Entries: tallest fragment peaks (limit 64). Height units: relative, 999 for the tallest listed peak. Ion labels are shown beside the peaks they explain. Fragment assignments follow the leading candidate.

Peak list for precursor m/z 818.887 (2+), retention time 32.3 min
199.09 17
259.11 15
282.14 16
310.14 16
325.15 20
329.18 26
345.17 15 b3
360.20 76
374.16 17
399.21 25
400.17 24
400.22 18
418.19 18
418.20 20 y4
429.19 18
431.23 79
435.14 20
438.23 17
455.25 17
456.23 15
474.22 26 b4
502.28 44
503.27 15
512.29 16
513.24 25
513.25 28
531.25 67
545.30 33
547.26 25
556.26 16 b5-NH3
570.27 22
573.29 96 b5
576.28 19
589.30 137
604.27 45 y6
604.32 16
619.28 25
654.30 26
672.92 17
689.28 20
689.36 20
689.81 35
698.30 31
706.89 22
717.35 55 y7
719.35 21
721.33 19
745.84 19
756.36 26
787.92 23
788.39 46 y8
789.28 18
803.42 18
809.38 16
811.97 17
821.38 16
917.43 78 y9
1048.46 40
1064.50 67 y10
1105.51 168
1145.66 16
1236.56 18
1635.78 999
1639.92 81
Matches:
1) SKEEVFEALADDGAR (prob. 0.90)
Modifications: none | Formula: C69H109N19O27 | Backbone bonds with an ion: 8 of 14 | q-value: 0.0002 | Protein's organism: Caulobacter vibrioides
Another precursor seems to contribute: GALSAMGMDNVSAAGAGR/2 at m/z 818.38, with y4 360.20, b5 400.22, y5 431.23, y7 589.30, y12 1105.51

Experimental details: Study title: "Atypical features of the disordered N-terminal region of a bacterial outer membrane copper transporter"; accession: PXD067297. The sample analysed here came from Caulobacter vibrioides NA1000. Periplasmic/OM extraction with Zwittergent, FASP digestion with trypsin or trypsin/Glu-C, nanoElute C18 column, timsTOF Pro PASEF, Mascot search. Conditions of this sample: strain: NA1000; medium: PYE. Protein digestion was performed with trypsin. Data acquired on timsTOF Pro.